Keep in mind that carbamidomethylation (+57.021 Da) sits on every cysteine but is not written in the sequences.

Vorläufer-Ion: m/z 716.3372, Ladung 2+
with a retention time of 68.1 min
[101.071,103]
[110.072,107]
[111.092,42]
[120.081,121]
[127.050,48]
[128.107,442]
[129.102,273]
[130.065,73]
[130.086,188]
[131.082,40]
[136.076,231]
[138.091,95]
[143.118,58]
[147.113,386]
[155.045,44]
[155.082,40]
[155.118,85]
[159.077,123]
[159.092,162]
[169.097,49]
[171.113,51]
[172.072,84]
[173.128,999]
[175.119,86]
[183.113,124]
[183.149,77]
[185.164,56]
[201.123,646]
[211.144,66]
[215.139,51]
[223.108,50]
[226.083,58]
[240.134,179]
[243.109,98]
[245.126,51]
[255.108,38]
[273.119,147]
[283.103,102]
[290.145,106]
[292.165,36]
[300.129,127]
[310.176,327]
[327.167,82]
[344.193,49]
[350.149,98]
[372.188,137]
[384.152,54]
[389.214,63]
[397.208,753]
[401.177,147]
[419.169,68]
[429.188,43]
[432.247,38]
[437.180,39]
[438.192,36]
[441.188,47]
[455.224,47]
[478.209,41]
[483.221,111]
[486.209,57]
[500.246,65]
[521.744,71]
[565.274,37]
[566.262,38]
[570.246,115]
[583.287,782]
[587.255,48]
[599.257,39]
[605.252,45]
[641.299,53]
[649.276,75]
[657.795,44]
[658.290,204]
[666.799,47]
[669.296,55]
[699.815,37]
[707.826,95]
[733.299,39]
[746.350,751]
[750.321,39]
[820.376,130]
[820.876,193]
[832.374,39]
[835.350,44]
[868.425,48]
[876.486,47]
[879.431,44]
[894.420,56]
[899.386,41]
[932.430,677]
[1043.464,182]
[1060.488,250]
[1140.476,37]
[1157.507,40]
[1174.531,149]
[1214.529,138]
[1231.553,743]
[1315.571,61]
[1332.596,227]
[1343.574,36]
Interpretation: VTGNQWYWSYK
Confidence in the match: almost certain, 99%
Modified residues: none | Chemical formula: C69H90N16O18 | Mass error: -1.4 ppm | Matched intensity: 75% | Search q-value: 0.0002 | Precursor neutral mass: 1430.660 Da | Stretches of unproven order: none
Ion assignments: immonium Q (101.07); y1-H2O (129.10); y1-NH3 (130.09); internal-TG-CO (131.08); immonium Y (136.08); y1 (147.11); internal-TG (159.08); immonium W (159.09); internal-GN (172.07); a2 (173.13); b2-H2O (183.11); b2 (201.12); b3-H2O (240.13); internal-NQ (243.11); internal-TGN-H2O (255.11); internal-TGN (273.12); y2-H2O (292.17); internal-GNQ (300.13); y2 (310.18); a4 (344.19); internal-WY (350.15); b4 (372.19); y3 (397.21); internal-TGNQ (401.18); internal-YWS-H2O (419.17); internal-NQW (429.19); internal-YWS (437.18); internal-QWY (478.21); b5-NH3 (483.22); internal-GNQW (486.21); b5 (500.25); y7-H2O++ (521.74); y4-H2O (565.27); y4-NH3 (566.26); y4 (583.29); y10-H2O++ (657.80); y10-NH3++ (658.29); y10++ (666.80); b6-NH3 (669.30); precursor-NH3++ (707.83); y5 (746.35); y6 (932.43); y7-NH3 (1043.46); y7 (1060.49); y8-NH3 (1157.51); y8 (1174.53); y9-NH3 (1214.53); y9 (1231.55); y10-NH3 (1315.57); y10 (1332.60)

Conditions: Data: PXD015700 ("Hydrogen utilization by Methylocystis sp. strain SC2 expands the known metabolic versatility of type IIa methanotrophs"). Taxonomy: Methylocystis hydrogenophila. Sample conditions: strain: SC2; material: cells. The digestion used trypsin. Spectrometer: Q Exactive.